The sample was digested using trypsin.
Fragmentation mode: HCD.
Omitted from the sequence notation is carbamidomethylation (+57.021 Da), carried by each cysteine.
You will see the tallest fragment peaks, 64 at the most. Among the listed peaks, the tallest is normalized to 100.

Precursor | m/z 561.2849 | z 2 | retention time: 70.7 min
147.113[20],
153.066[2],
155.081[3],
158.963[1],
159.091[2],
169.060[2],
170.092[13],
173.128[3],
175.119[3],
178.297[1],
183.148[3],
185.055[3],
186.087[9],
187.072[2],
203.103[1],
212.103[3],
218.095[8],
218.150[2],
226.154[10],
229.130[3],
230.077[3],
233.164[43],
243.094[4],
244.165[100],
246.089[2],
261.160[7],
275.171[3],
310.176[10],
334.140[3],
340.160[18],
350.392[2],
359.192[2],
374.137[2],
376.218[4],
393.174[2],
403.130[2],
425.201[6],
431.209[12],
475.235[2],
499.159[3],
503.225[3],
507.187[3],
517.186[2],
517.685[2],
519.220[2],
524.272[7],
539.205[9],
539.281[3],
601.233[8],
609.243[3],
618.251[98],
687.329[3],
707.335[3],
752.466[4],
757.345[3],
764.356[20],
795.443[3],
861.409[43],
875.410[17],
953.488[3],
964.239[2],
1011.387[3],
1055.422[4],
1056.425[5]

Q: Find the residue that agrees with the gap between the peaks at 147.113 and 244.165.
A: Taking the difference yields 97.052, in agreement with proline (P), residue mass 97.053.

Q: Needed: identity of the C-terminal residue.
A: K, lysine.

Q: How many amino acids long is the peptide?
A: 10 residues long.

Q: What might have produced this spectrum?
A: FLPGGQYDPK (very strong)

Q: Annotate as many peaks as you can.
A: 147.113 y1, 155.081 int. PG, 186.087 int. GQ, 212.103 int. PGG, 226.154 y2-H2O, 233.164 a2, 244.165 y2, 261.160 b2, 340.160 int. PGGQ, 359.192 y3, 431.209 y8++, 503.225 int. PGGQY, 618.251 int. PGGQYD, 707.335 y6, 764.356 y7, 861.409 y8

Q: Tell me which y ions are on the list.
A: y1, y2, y3, y6, y7 and y8.